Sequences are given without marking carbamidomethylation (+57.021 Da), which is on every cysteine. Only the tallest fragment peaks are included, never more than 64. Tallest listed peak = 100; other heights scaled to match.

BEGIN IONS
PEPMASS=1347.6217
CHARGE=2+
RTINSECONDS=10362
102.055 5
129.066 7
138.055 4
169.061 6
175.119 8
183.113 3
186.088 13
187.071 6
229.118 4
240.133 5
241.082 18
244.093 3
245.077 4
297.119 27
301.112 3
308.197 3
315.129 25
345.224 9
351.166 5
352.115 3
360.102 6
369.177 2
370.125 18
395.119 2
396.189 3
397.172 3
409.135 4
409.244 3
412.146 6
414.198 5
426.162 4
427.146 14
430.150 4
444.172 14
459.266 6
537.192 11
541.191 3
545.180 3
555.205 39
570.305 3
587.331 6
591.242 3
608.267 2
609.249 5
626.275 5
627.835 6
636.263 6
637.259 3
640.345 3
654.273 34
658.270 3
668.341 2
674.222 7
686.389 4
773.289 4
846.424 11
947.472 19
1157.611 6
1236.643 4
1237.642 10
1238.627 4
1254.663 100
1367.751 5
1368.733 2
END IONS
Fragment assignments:
m/z 175.119: y1
m/z 345.224: y3
m/z 459.266: y4
m/z 587.331: y5
m/z 686.389: y6
m/z 846.424: y7
m/z 947.472: y8
m/z 1157.611: y10
m/z 1254.663: y11
m/z 1367.751: y12
m/z 241.082: b2
m/z 370.125: b3
m/z 427.146: b4
m/z 555.205: b5
m/z 654.273: b6
m/z 570.305: y5-NH3
m/z 1236.643: y11-H2O
m/z 1237.642: y11-NH3
m/z 352.115: b3-H2O
m/z 409.135: b4-H2O
m/z 537.192: b5-H2O
m/z 636.263: b6-H2O
m/z 626.275: a6
m/z 169.061: internal EG-H2O
m/z 186.088: internal GQ
m/z 187.071: internal EG
m/z 229.118: internal VE
m/z 244.093: internal QD
m/z 245.077: internal DE
m/z 297.119: internal EGQ-H2O
m/z 301.112: internal GQD
m/z 308.197: internal IPP
m/z 315.129: internal EGQ
m/z 360.102: internal DED
m/z 409.244: internal PPIT
m/z 414.198: internal EGQV
m/z 444.172: internal EEGQ
m/z 668.341: internal PPITCV
m/z 102.055: immonium E
Peptide candidates: {"(-17.03)-QEEGQVEGQDEDIPPITCVQNGLR": "confident"}
Intensity explained: 83% | Bond coverage: 15 of 23 | Taxon: Homo sapiens | Order not fixed by the main ion series: Q1-E2, E7-D12, P15-I16, G22-L23

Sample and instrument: Organism(s): Homo sapiens. The sample: material: fibroblast cells; treatment: interleukin 1-beta; extract: nuclear protein fraction; method: data-dependent LC-MS/MS, Q Exactive, label-free. These are HCD spectra.